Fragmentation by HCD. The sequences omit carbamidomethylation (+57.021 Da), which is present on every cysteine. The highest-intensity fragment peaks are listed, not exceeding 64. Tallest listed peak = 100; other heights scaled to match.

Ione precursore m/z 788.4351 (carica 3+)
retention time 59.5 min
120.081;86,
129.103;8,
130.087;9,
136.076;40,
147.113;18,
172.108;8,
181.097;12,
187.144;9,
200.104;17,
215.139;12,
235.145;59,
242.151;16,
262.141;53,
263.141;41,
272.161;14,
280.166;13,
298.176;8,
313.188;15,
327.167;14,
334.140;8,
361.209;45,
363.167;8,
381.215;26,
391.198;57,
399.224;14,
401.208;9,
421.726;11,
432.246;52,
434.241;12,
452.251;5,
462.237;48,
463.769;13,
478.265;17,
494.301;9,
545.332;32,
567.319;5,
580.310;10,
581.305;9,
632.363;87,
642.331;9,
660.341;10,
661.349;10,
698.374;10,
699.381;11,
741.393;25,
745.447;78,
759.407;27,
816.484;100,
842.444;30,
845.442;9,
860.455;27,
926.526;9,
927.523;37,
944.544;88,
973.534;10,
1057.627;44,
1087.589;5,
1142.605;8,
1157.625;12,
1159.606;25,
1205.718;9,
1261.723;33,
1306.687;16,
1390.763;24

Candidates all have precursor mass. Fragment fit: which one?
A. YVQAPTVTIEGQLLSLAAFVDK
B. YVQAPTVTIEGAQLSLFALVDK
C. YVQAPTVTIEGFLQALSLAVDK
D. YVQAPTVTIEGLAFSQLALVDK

YVQAPTVTIEGFLQALSLAVDK, choice C. Matches (b and y ions) = 13 for A, 14 for B, 21 for C and 14 for D.

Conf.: 0.99
Annotation: 120.081 -> immonium F; 129.103 -> y1-H2O+; 130.087 -> y1-NH3+; 136.076 -> immonium Y; 147.113 -> y1+; 172.108 -> int QA-CO; 187.144 -> int TI-CO; 200.104 -> int QA; 215.139 -> int TI; 235.145 -> a2+; 242.151 -> int LQ; 262.141 -> y2+; 263.141 -> b2+; 272.161 -> int ALS; 280.166 -> int PTV-H2O; 298.176 -> int PTV; 313.188 -> int LQA; 334.140 -> int EGF; 361.209 -> y3+; 391.198 -> b3+; 399.224 -> int PTVT; 432.246 -> y4+; 434.241 -> a4+; 462.237 -> b4+; 463.769 -> y9-H2O++; 545.332 -> y5+; 632.363 -> y6+; 642.331 -> b6-H2O+; 660.341 -> b6+; 741.393 -> b7-H2O+; 745.447 -> y7+; 759.407 -> b7+; 816.484 -> y8+; 842.444 -> b8-H2O+; 860.455 -> b8+; 926.526 -> y9-H2O+; 927.523 -> y9-NH3+; 944.544 -> y9+; 973.534 -> b9+; 1057.627 -> y10+; 1159.606 -> b11+; 1261.723 -> y12+; 1306.687 -> b12+; 1390.763 -> y13+